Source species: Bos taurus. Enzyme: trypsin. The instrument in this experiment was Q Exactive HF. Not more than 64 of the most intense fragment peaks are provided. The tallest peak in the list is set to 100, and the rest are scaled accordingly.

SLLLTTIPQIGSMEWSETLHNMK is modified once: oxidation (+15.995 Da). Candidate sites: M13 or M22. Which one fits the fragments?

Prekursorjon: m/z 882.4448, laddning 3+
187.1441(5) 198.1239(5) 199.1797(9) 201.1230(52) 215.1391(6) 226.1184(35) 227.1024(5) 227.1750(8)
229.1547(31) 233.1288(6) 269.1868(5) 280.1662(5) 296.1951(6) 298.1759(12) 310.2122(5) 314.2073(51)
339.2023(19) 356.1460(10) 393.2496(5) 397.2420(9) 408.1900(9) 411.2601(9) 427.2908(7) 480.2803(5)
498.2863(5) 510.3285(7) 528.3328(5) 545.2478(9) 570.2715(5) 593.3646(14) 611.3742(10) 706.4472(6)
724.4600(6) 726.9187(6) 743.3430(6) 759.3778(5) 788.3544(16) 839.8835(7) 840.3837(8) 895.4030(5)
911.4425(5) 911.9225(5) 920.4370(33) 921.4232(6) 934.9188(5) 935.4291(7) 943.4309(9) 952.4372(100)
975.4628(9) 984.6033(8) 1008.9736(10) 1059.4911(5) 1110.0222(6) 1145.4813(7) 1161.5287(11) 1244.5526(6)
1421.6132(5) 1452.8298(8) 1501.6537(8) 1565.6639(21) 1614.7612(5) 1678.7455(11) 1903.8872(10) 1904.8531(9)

With the modification on M22 there is a fit to y3 at 408.1900, y8 at 975.4628 and y9 at 1161.5287; with it on M13 there is not. The modification sits at M22, so the peptide is SLLLTTIPQIGSMEWSETLHNM(ox)K.

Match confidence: 99%
What each peak is:
* 952.4372 = y16^2+
* 201.1230 = b2
* 314.2073 = b3
* 226.1184 = int(PQ)
* 920.4370 = y16-CH4SO^2+
* 1565.6639 = y13
* 339.2023 = int(IPQ)
* 1161.5287 = y9
* 1678.7455 = y14
* 1008.9736 = y17^2+
* 611.3742 = b6-H2O
* 1903.8872 = y16
* 943.4309 = y16-H2O^2+
* 199.1797 = int(LL-CO)
* 975.4628 = y8
* 408.1900 = y3
* 545.2478 = y4
* 227.1750 = int(LL)
* 840.3837 = y14^2+ isotope
* 427.2908 = b4
* 510.3285 = b5-H2O
* 839.8835 = y14^2+
* 215.1391 = int(LT)
* 1110.0222 = y19^2+
* 724.4600 = b7-H2O
* 296.1951 = b3-H2O
* 895.4030 = y15-NH3^2+
* 198.1239 = int(PQ-CO)
* 759.3778 = y6
* 187.1441 = int(LT-CO)
* 1614.7612 = y14-CH4SO
* 1059.4911 = y18^2+
* 528.3328 = b5
* 1421.6132 = y11